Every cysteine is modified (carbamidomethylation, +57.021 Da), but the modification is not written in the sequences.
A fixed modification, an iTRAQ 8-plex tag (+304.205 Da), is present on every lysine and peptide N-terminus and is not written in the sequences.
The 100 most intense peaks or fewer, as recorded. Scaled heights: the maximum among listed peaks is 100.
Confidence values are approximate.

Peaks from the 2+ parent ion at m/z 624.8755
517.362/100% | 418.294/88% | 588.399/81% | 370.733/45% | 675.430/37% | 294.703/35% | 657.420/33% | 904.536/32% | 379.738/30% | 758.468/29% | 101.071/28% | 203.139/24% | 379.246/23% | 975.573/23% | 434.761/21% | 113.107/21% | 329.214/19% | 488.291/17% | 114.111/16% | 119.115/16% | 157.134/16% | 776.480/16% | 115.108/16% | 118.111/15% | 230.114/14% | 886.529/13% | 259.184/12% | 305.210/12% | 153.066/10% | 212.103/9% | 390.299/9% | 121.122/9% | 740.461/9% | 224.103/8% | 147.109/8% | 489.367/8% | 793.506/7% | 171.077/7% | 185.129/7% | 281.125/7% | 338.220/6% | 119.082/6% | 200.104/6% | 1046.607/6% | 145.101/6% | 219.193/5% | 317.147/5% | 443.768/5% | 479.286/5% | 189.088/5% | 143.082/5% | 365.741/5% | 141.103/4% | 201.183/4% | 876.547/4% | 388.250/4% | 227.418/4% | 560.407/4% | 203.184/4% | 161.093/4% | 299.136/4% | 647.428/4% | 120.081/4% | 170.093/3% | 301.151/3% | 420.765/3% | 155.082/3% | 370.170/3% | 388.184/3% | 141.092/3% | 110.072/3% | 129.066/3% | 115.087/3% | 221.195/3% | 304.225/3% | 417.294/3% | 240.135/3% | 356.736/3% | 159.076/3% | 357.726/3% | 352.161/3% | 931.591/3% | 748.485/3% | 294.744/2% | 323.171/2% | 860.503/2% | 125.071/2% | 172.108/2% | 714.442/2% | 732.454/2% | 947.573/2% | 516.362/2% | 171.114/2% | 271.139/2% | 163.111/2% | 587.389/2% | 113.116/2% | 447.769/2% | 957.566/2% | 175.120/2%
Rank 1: LVASTQAALA
Match confidence: almost certain
Molecular formula: C48[13C]7H97N14[15N]O17
Neutral mass: 1247.736 Da
Order taken from the database: L9-A10
Marked peaks:
imm Q	101.071
reporter ion	113.107
reporter ion	113.116
reporter ion	114.111
internal AA-CO	115.087
reporter ion	115.108
reporter ion	118.111
reporter ion	119.115
reporter ion	121.122
internal AA	143.082
internal AS	159.076
internal ST-CO	161.093
internal ST-H2O	171.077
internal VA	171.114
internal QA-CO	172.108
y2-H2O	185.129
internal ST	189.088
internal QA	200.104
y2	203.139
internal TQ-H2O	212.103
internal TQ	230.114
internal QAA	271.139
internal TQA	301.151
tag ion	305.210
internal ASTQ	388.184
a1	390.299
b1	418.294
a2	489.367
b2	517.362
a3	560.407
b3	588.399
b4-H2O	657.420
b4	675.430
a5	748.485
b5-H2O	758.468
b5	776.480
a6	876.547
b6-H2O	886.529
b6	904.536
a7	947.573
b7-H2O	957.566
b7	975.573
b8	1046.607

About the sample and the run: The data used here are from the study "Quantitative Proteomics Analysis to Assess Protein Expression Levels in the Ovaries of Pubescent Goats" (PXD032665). Sample organism: Capra hircus. Sample conditions: strain: Anhui white goat; material: ovary; itraq mix: prepubertal and pubertal ovaries. The peptides result from digestion with trypsin. The peptides were measured on Q Exactive HF.